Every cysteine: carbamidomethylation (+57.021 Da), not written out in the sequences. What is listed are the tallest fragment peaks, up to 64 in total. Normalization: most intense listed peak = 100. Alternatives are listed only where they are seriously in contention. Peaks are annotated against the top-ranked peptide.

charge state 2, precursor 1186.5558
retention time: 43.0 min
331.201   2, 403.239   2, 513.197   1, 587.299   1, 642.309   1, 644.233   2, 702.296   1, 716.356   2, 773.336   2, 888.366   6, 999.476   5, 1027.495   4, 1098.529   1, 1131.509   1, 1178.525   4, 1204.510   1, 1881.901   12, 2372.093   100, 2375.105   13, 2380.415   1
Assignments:
331.201	y3
702.296	b6
716.356	y7
773.336	b7
888.366	b8
1027.495	y10
1098.529	y11
1881.901	y19
2372.093	precursor
Best hit: LMMDPNADPFAAAPVDENAAPSK - fairly confident
PTMs: none; Formula: C102H158N26O35S2; Precursor error: +6.2 ppm; Bond coverage: 8 of 22; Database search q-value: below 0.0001

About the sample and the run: Organism: Flavobacterium johnsoniae. The protein sample was treated with trypsin for digestion. The mass spectrometer was timsTOF Pro.